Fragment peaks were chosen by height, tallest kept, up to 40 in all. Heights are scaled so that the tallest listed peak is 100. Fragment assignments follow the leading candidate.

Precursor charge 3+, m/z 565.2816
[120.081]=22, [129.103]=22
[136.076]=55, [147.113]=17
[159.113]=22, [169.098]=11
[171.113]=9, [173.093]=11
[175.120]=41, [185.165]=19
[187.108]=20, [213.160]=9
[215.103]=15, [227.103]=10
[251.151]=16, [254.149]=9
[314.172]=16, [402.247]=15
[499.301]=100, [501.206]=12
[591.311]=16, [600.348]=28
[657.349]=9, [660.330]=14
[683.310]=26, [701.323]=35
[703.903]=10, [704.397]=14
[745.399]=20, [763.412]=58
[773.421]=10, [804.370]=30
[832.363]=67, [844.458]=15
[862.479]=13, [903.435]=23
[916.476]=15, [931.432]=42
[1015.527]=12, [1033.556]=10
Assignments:
136.076  Imm-Y
171.113  internal-VA
175.120  y1
254.149  internal-PGV
402.247  y4
499.301  y5
501.206  b4
600.348  y6
683.310  b6-H2O
701.323  b6
745.399  y7-H2O
763.412  y7
804.370  a7
832.363  b7
862.479  y8
903.435  a8
931.432  b8
Peptide matches:
1. NRDDLSMVYTPGVAR - 99%
Mods: none
Backbone bonds with an ion: 8 of 14
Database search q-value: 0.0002
Source protein: NAD-dependent malic enzyme (SRIMR7_25460, A0ABY3Z5E4)
Protein's organism: Streptomyces rimosus

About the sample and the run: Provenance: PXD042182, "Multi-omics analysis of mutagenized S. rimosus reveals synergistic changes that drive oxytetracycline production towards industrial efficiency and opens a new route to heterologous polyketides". Organism(s): Streptomyces rimosus subsp. rimosus. Experimental condition: material: cells. Peptides were produced with trypsin as the protease. The measurements were made on Q Exactive HF. The peak lists were processed by MaxQuant, which moves fragments of known charge to their 1+ m/z.